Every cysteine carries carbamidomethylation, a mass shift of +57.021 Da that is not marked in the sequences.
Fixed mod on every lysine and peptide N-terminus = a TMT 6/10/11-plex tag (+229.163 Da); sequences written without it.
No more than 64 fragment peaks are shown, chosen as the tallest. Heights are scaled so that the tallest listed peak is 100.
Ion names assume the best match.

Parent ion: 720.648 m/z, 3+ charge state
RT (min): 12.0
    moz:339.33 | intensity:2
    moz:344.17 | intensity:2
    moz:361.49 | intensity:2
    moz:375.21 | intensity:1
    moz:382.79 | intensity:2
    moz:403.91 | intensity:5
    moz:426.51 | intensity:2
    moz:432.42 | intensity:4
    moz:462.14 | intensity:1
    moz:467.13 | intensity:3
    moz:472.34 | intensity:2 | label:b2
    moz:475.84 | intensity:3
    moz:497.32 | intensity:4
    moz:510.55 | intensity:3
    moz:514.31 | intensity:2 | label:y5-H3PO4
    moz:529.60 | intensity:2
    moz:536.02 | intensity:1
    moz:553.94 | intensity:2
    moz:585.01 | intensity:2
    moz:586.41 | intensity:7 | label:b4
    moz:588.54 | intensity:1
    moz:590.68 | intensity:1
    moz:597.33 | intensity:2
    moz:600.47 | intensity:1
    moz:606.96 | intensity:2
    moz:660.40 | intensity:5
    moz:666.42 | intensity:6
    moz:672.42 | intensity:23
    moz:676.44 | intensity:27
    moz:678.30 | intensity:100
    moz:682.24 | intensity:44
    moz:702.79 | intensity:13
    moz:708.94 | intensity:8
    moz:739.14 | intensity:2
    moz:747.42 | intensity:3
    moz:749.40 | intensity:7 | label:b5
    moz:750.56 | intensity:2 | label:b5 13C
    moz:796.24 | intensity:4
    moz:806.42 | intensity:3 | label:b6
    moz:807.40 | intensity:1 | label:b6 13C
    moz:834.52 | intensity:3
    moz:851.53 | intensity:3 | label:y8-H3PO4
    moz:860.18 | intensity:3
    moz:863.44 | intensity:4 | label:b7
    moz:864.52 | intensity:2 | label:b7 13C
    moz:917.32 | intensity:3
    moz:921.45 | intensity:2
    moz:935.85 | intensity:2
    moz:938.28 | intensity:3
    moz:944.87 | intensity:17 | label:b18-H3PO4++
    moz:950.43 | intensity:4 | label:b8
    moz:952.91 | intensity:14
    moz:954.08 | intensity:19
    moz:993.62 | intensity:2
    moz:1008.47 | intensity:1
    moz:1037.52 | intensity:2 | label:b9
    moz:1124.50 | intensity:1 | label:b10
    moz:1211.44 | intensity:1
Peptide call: NQGGYGGSSSSSSYGS[Phospho]GRR, possible, 45%; else NQGGYGGSSSSSS[Phospho]YGSGRR, unlikely, 25%; else NQGGYGGSSSSS[Phospho]SYGSGRR, unlikely, 15%; else NQGGYGGSSSS[Phospho]SSYGSGRR, unlikely, 10%
Too few site-determining ions to place the modification firmly.
Measured neutral mass: 2158.922 Da

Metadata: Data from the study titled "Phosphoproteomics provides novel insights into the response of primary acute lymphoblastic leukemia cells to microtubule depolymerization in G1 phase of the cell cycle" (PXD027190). Species sampled: Homo sapiens. Experimental condition: strain: ALL-5 primary acute lymphoblastic leukemia cells; material: cells (G1 phase, elutriated); health: acute lymphoblastic leukemia; medium: Iscove's Modified Dulbecco's Medium with supplements; extract: phosphopeptide enriched (TiO2 and Fe-NTA). The digest was prepared with trypsin. Instrument of acquisition: Orbitrap Fusion Lumos. Low-resolution MS/MS; allow 0.5 m/z on fragment masses.